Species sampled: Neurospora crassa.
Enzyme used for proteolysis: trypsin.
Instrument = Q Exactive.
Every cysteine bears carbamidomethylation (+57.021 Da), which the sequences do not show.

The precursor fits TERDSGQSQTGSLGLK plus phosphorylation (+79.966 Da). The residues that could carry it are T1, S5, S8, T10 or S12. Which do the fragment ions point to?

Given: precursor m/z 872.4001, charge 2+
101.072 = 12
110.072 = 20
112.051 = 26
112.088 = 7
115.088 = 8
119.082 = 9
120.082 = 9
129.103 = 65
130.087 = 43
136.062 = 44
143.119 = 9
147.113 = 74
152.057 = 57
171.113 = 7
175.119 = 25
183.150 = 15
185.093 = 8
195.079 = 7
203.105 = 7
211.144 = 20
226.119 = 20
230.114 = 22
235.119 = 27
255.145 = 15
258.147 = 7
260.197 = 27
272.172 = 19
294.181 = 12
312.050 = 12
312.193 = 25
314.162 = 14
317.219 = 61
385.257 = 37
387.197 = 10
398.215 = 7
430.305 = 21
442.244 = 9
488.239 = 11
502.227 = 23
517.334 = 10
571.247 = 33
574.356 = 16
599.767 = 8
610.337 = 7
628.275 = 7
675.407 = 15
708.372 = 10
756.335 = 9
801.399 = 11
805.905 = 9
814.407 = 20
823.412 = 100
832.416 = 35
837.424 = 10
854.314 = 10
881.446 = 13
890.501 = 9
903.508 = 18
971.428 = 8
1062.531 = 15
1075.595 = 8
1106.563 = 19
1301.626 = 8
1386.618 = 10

The location is S5: TERDS[Phospho]GQSQTGSLGLK. For b7 at 854.314, y9 at 890.501 and y11 at 1075.595, S5 gives a match and placement on S8 gives none. S5 fits b3 at 387.197 and b4 at 502.227; the alternative, T1, fails to. Judged by y7 at 675.407, b7 at 854.314 and y9 at 890.501, the fit is to S5 and not to T10.

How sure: 99%
What each peak is: 147.113 -> y1 | 260.197 -> y2 | 317.219 -> y3 | 430.305 -> y4 | 517.334 -> y5 | 574.356 -> y6 | 675.407 -> y7 | 890.501 -> y9 | 1075.595 -> y11 | 387.197 -> b3 | 502.227 -> b4 | 854.314 -> b7 | 129.103 -> y1-H2O | 130.087 -> y1-NH3 | 708.372 -> y14-H3PO4^2+ | 571.247 -> b5-H3PO4 | 628.275 -> b6-H3PO4 | 756.335 -> b7-H3PO4 | 971.428 -> b9-H3PO4 | 1386.618 -> b14-H3PO4 | 203.105 -> a2 | 823.412 -> p-H3PO4^2+ | 143.119 -> int. LG-CO | 171.113 -> int. LG | 230.114 -> int. QT | 258.147 -> int. GSL | 101.072 -> imm Q | 112.088 -> imm R-NH3